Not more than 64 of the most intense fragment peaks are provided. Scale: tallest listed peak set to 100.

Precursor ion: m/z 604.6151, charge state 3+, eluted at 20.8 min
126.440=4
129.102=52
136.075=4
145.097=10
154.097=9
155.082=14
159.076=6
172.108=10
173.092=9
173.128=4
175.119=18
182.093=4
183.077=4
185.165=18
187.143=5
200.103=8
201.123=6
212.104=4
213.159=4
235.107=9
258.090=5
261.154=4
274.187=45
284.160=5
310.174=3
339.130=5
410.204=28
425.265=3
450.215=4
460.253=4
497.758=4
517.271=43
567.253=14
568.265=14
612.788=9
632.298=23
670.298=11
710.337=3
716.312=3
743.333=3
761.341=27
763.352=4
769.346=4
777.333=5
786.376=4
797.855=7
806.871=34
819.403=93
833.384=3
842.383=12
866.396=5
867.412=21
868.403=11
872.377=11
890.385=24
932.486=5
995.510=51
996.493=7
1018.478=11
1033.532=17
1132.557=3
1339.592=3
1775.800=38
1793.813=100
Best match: QASSVDAIKEEDGGEVR with a sodium ion in place of a proton (+21.982 Da) (unlocalised)
Match confidence: 0.90
Protein: Linoleate diol synthase (SMACR_09193, A0A8S9A3N1)
Protein positions: 999-1015
Organism: Sordaria macrospora
What each peak is: a2 at 172.108 | y1 at 175.119 | b2-H2O at 182.093 | b2-NH3 at 183.077 | b2 at 200.103 | y2 at 274.187 | y4 at 460.253 | y5 at 517.271 | y6 at 632.298 | y12 2+ at 670.298 | y7-H2O at 743.333 | y7 at 761.341 | y14 2+ at 763.352 | b8-NH3 at 777.333 | y15-H2O 2+ at 797.855 | y15 2+ at 806.871 | y16-H2O 2+ at 833.384 | y16 2+ at 842.383 | y8-H2O at 872.377 | y8 at 890.385 | y9 at 1018.478 | y12 at 1339.592

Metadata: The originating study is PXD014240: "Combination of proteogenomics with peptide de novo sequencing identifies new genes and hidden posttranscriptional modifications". The sample was sourced from Sordaria macrospora. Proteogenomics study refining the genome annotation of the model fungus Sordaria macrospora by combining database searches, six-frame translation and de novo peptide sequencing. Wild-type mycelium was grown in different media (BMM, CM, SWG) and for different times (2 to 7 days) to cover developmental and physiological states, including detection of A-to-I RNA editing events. Enzymatic digestion was performed using trypsin.